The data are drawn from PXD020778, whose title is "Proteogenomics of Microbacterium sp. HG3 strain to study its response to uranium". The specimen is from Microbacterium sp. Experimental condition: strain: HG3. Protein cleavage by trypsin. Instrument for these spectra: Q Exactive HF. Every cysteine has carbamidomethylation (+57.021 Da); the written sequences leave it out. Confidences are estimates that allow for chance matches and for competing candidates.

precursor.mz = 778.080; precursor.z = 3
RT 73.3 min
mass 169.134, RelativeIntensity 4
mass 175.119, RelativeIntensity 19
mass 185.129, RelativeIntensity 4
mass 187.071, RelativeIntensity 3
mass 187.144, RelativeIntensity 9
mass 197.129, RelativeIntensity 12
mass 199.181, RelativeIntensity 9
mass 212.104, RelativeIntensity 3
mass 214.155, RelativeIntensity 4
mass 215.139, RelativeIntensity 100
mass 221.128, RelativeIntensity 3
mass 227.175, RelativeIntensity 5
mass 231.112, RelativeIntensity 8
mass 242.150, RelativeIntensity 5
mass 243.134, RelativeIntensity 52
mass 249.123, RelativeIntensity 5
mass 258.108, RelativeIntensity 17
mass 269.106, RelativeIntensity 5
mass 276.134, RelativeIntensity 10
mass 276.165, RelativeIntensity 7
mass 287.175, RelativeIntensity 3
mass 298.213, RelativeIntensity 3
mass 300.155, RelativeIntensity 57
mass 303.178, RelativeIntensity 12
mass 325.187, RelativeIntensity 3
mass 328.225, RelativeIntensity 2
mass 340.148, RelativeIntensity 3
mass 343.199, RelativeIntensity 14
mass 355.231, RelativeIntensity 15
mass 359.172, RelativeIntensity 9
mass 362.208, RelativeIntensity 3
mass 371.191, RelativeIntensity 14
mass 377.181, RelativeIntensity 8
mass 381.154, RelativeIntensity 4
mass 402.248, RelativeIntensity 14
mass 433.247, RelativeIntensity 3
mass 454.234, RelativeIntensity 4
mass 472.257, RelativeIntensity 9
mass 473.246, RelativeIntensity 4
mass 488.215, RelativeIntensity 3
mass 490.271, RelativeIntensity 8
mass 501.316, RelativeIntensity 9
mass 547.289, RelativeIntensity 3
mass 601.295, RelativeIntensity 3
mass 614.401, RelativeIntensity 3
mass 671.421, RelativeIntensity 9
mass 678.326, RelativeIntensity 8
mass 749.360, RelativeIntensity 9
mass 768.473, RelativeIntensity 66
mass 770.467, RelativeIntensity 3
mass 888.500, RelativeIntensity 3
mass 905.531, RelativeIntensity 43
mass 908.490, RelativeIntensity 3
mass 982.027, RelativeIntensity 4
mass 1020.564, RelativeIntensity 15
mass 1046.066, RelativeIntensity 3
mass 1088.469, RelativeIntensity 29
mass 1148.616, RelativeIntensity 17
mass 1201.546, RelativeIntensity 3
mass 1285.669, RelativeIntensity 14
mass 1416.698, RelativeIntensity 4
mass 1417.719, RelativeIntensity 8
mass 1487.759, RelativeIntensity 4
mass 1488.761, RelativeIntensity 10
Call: LEGAFTLLAMHQDHPGLVVGAR (99%)
Elemental formula: C104H166N30O29S; Theoretical neutral mass: 2331.2158 Da; Cleavages seen: 16 of 21; From protein: Glutamine--fructose-6-phosphate transaminase (Isomerizing) (glmS, A0ACD4B807); Precursor neutral mass: 2331.218 Da
Assigned peaks:
175.119: y1
185.129: int(LA)
187.071: int(EG)
199.181: int(LL-CO)
215.139: a2
221.128: int(FT-CO)
227.175: int(LL)
231.112: int(FT-H2O)
243.134: b2
249.123: int(FT)
258.108: int(EGA)
269.106: int(MH)
276.134: int(GAF)
298.213: int(LLA)
300.155: b3
303.178: y3
328.225: int(TLL)
343.199: a4
362.208: int(FTL)
371.191: b4
377.181: int(GAFT)
381.154: int(HQD)
402.248: y4
433.247: int(AFTL)
501.316: y5
601.295: b6-H2O
614.401: y6
671.421: y7
768.473: y8
888.500: y9-NH3
905.531: y9
1020.564: y10
1148.616: y11
1285.669: y12
1416.698: y13
1487.759: y14